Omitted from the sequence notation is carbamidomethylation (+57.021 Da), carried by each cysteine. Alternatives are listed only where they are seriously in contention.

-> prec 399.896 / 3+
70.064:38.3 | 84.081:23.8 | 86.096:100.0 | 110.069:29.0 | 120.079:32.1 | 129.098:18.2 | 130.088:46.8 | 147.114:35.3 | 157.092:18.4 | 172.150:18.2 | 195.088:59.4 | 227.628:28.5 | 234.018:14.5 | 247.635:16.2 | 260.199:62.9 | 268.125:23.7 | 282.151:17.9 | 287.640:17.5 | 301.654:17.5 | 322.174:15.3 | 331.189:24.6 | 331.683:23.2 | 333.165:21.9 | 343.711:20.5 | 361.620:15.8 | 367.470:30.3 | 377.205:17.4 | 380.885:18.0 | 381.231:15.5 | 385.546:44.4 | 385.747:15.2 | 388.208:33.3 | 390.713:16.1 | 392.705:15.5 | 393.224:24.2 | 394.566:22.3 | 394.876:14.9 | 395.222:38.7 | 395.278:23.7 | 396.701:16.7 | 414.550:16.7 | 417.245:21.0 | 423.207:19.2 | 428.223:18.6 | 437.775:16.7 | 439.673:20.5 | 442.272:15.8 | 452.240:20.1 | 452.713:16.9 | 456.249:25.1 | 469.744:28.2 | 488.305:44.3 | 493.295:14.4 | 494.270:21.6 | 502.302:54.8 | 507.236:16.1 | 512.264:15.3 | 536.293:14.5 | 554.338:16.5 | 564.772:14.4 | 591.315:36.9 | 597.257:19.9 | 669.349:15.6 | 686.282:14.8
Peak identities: 70.06 (P immonium) | 84.08 (K-NH3 immonium) | 86.10 (L/I immonium) | 110.07 (H immonium) | 120.08 (F immonium) | 130.09 (y1-NH3) | 147.11 (y1) | 195.09 (b2) | 260.20 (y2) | 437.78 (y7++) | 469.74 (b8++) | 493.30 (y8-H2O++) | 502.30 (y8++)
Peptide call: GHERPLTFLK
ID confidence: strong
Mods: none
Monoisotopic mass: 1196.6666 Da
Matched intensity: 34%
Bonds covered: 4 of 9
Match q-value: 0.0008
From protein: Eukaryotic translation initiation factor 3 subunit I (L484_004610, W9SJS4)
Observed mass: 1196.666 Da
Order taken from the database: G1-H2, R4-F8

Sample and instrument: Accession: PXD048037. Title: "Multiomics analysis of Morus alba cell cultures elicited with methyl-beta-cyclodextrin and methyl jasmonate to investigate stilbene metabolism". Biological source: Morus alba. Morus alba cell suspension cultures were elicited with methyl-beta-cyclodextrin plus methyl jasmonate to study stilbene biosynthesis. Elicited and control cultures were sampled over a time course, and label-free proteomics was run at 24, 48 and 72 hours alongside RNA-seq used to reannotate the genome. Lyophilized cells washed, phenol protein extraction, methanol/ammonium acetate precipitation, trypsin digestion, C18 cleanup; Agilent 1290 UHPLC with AdvanceBio Peptide mapping column, 3-40% ACN gradient, 6550 iFunnel Q-TOF, Auto MS/MS top 20, label-free. Digestion of the proteins employed trypsin. The peptide ions were fragmented by CID; the mass spectrometer was 6550 iFunnel Q-TOF LC/MS.